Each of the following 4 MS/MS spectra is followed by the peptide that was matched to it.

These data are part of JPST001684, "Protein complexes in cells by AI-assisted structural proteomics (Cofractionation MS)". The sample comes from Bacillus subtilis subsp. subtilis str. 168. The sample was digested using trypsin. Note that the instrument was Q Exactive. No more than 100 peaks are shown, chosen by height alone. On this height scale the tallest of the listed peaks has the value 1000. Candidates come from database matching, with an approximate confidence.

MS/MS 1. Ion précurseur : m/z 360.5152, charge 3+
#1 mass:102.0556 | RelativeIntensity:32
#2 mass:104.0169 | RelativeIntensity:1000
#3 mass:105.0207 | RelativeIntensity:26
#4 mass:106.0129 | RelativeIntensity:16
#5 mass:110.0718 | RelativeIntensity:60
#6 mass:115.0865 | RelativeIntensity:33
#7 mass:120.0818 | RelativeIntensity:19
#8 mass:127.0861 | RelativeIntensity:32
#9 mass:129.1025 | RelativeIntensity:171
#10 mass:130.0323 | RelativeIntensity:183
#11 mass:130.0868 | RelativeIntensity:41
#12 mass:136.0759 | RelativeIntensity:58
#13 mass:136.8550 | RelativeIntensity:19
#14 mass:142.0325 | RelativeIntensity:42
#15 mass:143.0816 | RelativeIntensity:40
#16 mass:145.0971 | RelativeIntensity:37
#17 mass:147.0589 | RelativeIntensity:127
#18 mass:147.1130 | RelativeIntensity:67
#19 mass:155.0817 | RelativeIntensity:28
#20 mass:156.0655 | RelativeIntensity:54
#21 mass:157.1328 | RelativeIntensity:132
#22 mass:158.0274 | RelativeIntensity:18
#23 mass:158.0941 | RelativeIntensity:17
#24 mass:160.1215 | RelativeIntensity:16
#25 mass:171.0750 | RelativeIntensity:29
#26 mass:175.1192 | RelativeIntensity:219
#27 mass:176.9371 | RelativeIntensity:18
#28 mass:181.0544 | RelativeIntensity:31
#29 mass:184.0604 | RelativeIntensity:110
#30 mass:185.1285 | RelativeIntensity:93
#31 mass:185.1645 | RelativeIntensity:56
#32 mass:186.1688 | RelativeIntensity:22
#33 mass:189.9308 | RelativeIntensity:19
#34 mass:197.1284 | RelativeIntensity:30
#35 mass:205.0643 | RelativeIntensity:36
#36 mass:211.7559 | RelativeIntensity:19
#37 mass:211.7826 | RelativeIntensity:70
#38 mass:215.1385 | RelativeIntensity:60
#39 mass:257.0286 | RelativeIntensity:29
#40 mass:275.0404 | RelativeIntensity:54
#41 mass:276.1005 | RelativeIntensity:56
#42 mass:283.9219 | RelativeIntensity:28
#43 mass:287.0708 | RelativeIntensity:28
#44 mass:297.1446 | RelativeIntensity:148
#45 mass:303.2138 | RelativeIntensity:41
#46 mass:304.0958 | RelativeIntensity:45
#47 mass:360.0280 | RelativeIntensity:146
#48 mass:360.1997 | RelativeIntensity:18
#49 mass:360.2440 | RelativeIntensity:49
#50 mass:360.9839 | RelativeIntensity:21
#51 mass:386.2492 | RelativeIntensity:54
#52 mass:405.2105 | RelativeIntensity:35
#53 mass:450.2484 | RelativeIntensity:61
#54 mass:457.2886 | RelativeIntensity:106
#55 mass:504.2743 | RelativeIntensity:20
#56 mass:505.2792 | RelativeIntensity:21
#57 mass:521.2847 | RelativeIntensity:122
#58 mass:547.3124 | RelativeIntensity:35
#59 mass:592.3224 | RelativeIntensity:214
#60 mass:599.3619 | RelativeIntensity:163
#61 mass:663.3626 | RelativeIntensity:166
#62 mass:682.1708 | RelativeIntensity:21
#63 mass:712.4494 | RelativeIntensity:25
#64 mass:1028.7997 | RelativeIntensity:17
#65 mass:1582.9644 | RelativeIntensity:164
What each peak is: 175.1192 [y1]; 303.2138 [y2]; 450.2484 [y3]; 521.2847 [y4]; 592.3224 [y5]; 663.3626 [y6]; 304.0958 [b2]; 158.0941 [y1-NH3]; 386.2492 [y3-CH4SO]; 457.2886 [y4-CH4SO]; 599.3619 [y6-CH4SO]; 712.4494 [y7-CH4SO]; 147.0589 [a1]; 276.1005 [a2]; 102.0556 [imm E]
Candidate: C[+71.0371]ELAAAM[+15.9949]KR (probable, 90%)

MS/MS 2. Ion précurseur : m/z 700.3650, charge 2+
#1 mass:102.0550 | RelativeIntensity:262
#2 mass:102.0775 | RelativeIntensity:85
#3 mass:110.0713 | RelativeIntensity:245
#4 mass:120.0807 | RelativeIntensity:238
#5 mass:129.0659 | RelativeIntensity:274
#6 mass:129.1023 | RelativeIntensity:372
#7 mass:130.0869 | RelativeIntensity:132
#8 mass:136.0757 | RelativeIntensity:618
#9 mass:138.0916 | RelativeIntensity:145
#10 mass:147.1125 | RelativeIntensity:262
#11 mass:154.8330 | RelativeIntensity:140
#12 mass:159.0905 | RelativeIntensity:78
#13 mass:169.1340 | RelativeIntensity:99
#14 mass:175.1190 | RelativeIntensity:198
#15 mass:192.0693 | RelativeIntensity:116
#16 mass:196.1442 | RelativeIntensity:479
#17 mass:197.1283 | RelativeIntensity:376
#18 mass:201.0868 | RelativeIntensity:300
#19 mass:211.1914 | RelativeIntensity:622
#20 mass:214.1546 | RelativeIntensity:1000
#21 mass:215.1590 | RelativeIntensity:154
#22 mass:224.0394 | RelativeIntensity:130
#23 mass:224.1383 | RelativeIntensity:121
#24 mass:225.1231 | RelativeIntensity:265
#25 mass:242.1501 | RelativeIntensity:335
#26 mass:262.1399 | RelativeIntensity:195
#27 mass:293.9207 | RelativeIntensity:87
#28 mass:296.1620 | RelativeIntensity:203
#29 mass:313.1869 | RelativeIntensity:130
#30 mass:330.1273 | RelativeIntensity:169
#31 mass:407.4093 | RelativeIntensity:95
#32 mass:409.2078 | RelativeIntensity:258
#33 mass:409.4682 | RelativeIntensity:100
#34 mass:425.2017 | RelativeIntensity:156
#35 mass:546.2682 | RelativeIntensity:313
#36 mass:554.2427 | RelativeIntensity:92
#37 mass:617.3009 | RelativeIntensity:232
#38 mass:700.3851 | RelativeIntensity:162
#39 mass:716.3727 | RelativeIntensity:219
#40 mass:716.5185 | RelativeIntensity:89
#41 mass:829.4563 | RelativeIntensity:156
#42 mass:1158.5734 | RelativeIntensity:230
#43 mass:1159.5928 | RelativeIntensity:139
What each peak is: 147.1125 [y1]; 262.1399 [y2]; 409.2078 [y3]; 546.2682 [y4]; 617.3009 [y5]; 716.3727 [y6]; 829.4563 [y7]; 1158.5734 [y10]; 242.1501 [b2]; 313.1869 [b3]; 129.1023 [y1-H2O]; 130.0869 [y1-NH3]; 224.1383 [b2-H2O]; 225.1231 [b2-NH3]; 296.1620 [b3-NH3]; 425.2017 [b4-NH3]; 554.2427 [b5-NH3]; 214.1546 [a2]; 201.0868 [int. AE]; 330.1273 [int. AEE]; 102.0550 [imm E]; 110.0713 [imm H]; 120.0807 [imm F]; 215.1590 [a2 M+1]
Candidate: QIAEEIVAHFDK (confident, 99%)

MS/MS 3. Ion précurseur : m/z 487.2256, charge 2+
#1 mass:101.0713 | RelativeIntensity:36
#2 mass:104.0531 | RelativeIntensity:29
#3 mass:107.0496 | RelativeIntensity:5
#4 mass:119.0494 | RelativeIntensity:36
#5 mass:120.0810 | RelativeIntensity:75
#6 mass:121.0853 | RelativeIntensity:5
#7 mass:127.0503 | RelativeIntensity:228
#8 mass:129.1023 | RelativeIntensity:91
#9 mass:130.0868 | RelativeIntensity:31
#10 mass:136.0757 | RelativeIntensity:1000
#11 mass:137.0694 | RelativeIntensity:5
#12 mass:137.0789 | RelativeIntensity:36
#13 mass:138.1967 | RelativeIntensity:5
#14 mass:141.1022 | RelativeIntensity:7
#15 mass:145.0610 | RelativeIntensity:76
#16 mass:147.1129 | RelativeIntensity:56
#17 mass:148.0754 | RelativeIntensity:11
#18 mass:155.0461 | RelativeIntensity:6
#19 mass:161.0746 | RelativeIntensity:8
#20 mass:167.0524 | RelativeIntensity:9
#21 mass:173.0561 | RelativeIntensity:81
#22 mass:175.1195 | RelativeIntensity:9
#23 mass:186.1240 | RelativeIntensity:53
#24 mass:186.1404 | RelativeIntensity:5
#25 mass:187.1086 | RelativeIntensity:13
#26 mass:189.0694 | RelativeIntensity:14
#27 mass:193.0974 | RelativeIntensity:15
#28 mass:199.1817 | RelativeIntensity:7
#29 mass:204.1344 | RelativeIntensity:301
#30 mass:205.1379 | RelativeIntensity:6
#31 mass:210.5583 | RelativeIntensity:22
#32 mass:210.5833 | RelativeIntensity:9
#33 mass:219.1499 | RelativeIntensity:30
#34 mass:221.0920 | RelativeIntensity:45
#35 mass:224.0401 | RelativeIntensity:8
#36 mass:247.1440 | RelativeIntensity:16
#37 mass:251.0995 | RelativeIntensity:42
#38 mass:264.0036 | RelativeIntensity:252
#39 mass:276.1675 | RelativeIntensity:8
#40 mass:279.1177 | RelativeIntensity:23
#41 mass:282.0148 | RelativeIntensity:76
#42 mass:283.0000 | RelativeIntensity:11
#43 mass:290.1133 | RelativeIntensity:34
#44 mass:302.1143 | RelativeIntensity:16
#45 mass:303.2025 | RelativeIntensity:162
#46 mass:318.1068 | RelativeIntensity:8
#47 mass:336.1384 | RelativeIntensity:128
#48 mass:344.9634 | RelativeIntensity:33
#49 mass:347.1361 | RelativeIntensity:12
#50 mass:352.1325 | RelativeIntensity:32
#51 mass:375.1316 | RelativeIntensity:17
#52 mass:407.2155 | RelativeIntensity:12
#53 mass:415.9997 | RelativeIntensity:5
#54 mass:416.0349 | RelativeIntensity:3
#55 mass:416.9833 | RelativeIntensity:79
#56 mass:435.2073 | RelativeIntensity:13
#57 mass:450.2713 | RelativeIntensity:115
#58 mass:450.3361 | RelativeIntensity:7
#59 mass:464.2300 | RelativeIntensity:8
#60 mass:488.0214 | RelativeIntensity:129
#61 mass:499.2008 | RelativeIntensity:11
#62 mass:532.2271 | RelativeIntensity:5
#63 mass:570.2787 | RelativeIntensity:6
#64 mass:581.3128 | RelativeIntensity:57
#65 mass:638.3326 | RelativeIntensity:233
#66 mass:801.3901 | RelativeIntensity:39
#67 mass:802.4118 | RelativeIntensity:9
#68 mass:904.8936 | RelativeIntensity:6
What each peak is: 147.1129 [y1]; 204.1344 [y2]; 303.2025 [y3]; 450.2713 [y4]; 581.3128 [y5]; 638.3326 [y6]; 801.3901 [y7]; 173.0561 [b2]; 129.1023 [y1-H2O]; 130.0868 [y1-NH3]; 186.1240 [y2-H2O]; 187.1086 [y2-NH3]; 155.0461 [b2-H2O]; 318.1068 [b3-H2O]; 375.1316 [b4-H2O]; 145.0610 [a2]; 161.0746 [int. GM-CO]; 189.0694 [int. GM]; 193.0974 [int. YG-CO]; 219.1499 [int. FV-CO]; 221.0920 [int. YG]; 247.1440 [int. FV]; 279.1177 [int. MF]; 336.1384 [int. GMF]; 352.1325 [int. YGM]; 435.2073 [int. GMFV]; 499.2008 [int. YGMF]; 104.0531 [imm M]; 120.0810 [imm F]; 136.0757 [imm Y]; 121.0853 [imm F M+1]; 137.0789 [imm Y M+1]; 205.1379 [y2 M+1]
Candidate: GDYGMFVGK (confident, 99%)

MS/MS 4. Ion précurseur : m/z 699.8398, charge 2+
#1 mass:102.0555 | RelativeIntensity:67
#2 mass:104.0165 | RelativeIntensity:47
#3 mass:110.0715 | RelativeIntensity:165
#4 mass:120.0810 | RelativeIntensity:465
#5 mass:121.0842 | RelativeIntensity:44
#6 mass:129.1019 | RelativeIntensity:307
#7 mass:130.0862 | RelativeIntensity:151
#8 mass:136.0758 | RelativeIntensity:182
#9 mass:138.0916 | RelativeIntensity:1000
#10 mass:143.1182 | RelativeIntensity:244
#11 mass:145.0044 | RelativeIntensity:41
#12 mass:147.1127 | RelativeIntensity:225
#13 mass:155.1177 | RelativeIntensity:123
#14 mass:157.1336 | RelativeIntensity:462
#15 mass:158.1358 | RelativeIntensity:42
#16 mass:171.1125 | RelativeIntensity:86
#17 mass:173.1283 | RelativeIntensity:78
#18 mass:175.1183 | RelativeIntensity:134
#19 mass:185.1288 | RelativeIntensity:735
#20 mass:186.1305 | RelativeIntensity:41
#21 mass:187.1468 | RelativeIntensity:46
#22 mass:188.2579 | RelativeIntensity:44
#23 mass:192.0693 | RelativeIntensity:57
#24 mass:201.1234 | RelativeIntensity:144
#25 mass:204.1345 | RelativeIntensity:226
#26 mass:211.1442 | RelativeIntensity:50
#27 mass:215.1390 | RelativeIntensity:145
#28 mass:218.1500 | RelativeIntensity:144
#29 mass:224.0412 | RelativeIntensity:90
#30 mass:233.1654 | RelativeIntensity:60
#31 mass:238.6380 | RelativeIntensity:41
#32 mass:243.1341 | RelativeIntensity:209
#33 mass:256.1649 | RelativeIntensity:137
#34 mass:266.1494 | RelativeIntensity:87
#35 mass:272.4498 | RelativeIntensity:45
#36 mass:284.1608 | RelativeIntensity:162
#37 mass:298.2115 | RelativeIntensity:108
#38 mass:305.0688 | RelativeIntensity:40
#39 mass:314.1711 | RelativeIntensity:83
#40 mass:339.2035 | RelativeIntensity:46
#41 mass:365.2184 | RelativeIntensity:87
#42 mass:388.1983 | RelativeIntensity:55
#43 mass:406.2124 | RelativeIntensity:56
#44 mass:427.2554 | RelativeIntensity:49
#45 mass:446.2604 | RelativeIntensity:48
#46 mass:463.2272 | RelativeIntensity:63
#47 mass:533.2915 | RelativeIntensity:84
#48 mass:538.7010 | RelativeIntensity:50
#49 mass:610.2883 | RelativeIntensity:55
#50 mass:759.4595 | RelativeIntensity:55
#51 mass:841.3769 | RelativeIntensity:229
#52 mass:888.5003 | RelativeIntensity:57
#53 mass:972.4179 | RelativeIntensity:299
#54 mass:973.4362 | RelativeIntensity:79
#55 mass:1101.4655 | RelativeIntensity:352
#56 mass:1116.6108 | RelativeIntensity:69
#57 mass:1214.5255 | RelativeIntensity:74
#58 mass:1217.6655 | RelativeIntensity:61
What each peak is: 147.1127 [y1]; 204.1345 [y2]; 406.2124 [y3]; 463.2272 [y4]; 610.2883 [y5]; 841.3769 [y8]; 972.4179 [y9]; 1101.4655 [y10]; 1214.5255 [y11]; 185.1288 [b2]; 298.2115 [b3]; 427.2554 [b4]; 129.1019 [y1-H2O]; 130.0862 [y1-NH3]; 388.1983 [y3-H2O]; 157.1336 [a2]; 215.1390 [int. IE-CO]; 243.1341 [int. IE]; 314.1711 [int. AIE]; 102.0555 [imm E]; 120.0810 [imm F]; 121.0842 [imm F M+1]; 158.1358 [a2 M+1]; 186.1305 [b2 M+1]
Candidate: LAIEMGSSFGW(+15.99)GK (confident, 99%)